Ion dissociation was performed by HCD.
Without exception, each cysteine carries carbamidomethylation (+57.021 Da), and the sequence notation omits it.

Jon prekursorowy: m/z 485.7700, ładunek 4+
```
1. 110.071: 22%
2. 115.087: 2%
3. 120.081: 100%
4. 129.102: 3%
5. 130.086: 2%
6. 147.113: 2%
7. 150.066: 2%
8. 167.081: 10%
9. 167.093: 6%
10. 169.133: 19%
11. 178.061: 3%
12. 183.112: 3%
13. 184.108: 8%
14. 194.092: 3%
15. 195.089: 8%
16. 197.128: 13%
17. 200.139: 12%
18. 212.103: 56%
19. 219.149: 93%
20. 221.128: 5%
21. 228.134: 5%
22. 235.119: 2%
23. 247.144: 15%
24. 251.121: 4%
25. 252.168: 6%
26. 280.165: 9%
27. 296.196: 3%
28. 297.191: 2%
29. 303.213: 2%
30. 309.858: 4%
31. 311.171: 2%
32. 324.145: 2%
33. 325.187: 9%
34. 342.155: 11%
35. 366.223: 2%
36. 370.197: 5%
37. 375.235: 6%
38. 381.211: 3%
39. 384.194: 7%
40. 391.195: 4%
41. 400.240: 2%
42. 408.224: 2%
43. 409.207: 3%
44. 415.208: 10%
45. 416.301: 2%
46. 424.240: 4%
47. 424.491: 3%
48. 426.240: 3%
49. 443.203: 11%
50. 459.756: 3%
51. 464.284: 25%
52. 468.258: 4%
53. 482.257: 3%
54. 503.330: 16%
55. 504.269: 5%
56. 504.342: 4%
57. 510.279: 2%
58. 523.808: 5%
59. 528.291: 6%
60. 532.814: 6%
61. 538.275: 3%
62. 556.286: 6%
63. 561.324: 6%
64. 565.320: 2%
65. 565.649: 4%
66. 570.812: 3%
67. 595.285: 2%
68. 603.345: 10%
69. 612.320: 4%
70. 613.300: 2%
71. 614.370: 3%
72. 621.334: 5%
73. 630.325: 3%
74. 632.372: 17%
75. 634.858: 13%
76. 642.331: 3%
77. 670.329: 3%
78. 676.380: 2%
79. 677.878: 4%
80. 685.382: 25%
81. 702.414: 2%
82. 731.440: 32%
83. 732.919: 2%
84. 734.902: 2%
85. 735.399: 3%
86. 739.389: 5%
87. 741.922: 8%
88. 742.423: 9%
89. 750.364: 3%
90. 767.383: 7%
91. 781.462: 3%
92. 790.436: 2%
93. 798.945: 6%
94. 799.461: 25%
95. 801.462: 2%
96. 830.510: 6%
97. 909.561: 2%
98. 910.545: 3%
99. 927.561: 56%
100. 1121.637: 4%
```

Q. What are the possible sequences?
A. {"FVPNITFGHPVVESLRK": "probable"}

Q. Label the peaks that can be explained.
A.
- Imm-F, 120.081
- a2, 219.149
- y8, 927.561
- internal-PN, 212.103
- y6, 731.440
- y8++, 464.284
- y12++, 685.382
- Imm-H, 110.071
- internal-VP-CO, 169.133
- y5, 632.372
- y4, 503.330
- b2, 247.144
- y11++, 634.858
- internal-VP, 197.128
- y3-NH3++, 200.139
- internal-TFGH, 443.203
- internal-FGH, 342.155
- internal-PNI, 325.187
- y13++ iso1, 742.423
- internal-GH, 195.089
- y13++, 741.922
- internal-PN-CO, 184.108
- internal-GH-CO, 167.093
- y7, 830.510
- y10++, 561.324
- y4++, 252.168
- y14++, 798.945
- y9++, 532.814
- y9-H2O++, 523.808
- internal-NI, 228.134
- y10, 1121.637
- y8+++, 309.858
- y15++++, 424.240
- y15++++ iso1, 424.491
- internal-PVV, 296.196
- y1-H2O, 129.102
- internal-PNITFG, 630.325
- internal-VPN, 311.171
- y15+++, 565.320
- y3, 416.301
- y6++, 366.223
- y1, 147.113
- y14-NH3++, 790.436
- y13-H2O++, 732.919
- internal-HP, 235.119
- y1-NH3, 130.086
- y2, 303.213
- y12-H2O++, 676.380